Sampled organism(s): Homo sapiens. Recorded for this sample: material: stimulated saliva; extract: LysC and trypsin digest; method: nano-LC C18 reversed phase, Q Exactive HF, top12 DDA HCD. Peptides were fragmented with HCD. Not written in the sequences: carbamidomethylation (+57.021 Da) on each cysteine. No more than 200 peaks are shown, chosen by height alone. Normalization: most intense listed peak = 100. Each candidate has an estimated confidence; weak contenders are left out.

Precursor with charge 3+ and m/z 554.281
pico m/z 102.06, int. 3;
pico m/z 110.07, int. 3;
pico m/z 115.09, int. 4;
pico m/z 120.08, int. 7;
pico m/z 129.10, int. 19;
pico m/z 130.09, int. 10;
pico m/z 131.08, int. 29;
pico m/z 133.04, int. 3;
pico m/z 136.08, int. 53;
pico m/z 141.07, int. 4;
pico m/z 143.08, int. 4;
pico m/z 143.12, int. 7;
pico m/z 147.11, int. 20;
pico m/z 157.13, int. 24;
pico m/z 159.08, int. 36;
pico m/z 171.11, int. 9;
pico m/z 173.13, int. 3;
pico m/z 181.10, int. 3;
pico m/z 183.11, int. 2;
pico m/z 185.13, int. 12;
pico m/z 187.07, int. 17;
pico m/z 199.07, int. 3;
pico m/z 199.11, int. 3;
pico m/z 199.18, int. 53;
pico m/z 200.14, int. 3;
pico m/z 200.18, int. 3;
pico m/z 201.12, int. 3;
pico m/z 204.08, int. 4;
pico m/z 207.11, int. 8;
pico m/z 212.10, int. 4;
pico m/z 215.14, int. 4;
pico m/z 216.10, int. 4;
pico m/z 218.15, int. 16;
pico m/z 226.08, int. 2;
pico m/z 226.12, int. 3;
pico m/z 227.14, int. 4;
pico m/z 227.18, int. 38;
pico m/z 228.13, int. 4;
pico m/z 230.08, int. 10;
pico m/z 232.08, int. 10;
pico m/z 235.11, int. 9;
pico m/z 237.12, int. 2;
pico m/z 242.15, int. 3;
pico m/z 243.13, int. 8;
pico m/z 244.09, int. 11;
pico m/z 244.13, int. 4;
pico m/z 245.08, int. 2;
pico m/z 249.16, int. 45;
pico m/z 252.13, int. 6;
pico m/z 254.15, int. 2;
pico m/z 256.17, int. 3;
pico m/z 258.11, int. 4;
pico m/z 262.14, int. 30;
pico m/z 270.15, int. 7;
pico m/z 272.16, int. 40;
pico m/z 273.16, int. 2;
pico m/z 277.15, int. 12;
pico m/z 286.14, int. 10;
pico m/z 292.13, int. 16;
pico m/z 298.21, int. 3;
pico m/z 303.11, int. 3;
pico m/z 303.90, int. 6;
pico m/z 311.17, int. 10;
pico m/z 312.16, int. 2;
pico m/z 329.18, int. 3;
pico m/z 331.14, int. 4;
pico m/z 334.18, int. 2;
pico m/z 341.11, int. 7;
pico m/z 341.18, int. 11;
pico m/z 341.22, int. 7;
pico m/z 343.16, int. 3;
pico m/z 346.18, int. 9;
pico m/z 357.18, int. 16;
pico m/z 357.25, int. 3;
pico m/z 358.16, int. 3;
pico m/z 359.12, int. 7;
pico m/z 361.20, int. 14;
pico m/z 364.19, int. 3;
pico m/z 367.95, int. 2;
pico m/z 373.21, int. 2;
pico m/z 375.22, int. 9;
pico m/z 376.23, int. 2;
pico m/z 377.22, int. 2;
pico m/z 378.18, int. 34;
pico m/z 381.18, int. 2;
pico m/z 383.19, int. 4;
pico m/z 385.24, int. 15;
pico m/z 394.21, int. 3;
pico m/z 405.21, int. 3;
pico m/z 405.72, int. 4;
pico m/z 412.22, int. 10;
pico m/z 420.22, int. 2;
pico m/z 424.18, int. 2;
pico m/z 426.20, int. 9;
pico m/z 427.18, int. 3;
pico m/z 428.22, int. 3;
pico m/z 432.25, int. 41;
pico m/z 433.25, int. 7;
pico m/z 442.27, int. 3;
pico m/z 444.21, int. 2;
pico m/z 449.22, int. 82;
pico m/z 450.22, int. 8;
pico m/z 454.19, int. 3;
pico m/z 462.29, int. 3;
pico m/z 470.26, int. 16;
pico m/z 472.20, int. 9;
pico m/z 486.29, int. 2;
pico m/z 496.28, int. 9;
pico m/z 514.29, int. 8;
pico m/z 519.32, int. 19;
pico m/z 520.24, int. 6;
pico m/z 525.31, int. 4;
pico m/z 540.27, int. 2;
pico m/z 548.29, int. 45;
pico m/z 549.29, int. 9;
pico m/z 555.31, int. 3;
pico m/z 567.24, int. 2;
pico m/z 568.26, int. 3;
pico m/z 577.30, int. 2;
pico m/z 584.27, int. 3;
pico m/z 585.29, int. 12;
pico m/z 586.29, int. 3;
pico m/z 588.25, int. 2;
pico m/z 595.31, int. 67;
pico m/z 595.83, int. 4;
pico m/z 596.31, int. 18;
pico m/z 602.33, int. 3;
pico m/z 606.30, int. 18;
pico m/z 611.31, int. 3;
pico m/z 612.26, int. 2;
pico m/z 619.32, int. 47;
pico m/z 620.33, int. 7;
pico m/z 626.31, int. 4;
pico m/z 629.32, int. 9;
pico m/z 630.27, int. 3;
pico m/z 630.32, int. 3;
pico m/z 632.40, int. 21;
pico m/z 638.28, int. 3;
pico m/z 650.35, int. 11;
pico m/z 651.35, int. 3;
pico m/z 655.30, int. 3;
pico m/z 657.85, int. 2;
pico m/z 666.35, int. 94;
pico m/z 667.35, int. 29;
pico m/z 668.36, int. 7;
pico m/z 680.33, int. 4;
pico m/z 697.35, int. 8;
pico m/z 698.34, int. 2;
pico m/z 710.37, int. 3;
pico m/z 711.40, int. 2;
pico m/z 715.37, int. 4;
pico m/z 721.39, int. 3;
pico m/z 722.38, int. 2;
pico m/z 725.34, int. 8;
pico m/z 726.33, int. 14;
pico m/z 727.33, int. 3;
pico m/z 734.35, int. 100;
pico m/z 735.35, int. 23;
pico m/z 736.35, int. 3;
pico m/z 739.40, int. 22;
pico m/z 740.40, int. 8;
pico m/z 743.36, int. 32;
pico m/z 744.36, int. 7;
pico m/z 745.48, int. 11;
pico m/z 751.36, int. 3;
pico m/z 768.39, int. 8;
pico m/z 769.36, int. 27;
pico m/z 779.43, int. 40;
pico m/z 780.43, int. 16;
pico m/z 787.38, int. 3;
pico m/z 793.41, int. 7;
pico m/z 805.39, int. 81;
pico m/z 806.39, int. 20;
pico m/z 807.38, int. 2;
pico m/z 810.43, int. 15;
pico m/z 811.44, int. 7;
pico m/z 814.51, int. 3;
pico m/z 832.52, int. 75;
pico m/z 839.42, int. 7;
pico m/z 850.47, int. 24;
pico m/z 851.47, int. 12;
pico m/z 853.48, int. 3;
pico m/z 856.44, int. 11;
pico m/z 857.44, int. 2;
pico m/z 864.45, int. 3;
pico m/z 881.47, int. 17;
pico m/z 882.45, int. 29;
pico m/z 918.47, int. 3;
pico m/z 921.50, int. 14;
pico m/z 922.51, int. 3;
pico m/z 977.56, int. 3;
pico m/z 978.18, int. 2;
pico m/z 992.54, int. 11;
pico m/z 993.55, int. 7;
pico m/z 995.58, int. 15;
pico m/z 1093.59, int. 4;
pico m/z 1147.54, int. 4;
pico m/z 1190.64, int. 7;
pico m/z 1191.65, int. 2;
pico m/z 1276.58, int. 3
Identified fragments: y1 147.11; y2 218.15; y3 378.18; y4 449.22; y5 548.29; y6 619.32; y7 734.35; y8 805.39; y9 918.47; y11 1147.54; y12 1276.58; b2 159.08; b3 272.16; b4 385.24; b5 514.29; b6 629.32; b7 743.36; b8 856.44; y1-H2O 129.10; y1-NH3 130.09; y2-H2O 200.14; y2-NH3 201.12; y8-H2O 787.38; b2-H2O 141.07; b3-H2O 254.15; b5-H2O 496.28; b6-H2O 611.31; b7-H2O 725.34; b7-NH3 726.33; b8-NH3 839.42; a2 131.08; a4 357.25; a5 486.29; a7 715.37; internal AVA 242.15; internal ADA 258.11; internal DAV 286.14; internal ALL 298.21; internal ACA 303.11; internal VAC 331.14; internal DNI 343.16; internal ADAV 357.18; internal LQ[Deamidated]D 358.16; internal Q[Deamidated]DN 359.12; internal LQ[Deamidated]DN 472.20; imm. C(cam) 133.04; b3 iso1 273.16; y4 iso1 450.22; y5 iso1 549.29; y6 iso1 620.33; b6 iso1 630.32; y7 iso1 735.35; y7 iso2 736.35; b7 iso1 744.36; y8 iso1 806.39; b8 iso1 857.44
Matches:
1. SALLQ[Deamidated]DNIADAVACAK (near certain, 99%)
PTMs: deamidation on Q5 | Elemental formula: C69H117N19O26S | Calculated mass: 1659.8138 Da | Backbone bonds with an ion: 14 of 15 | Organism: Homo sapiens | Stretches of unproven order: S1-A2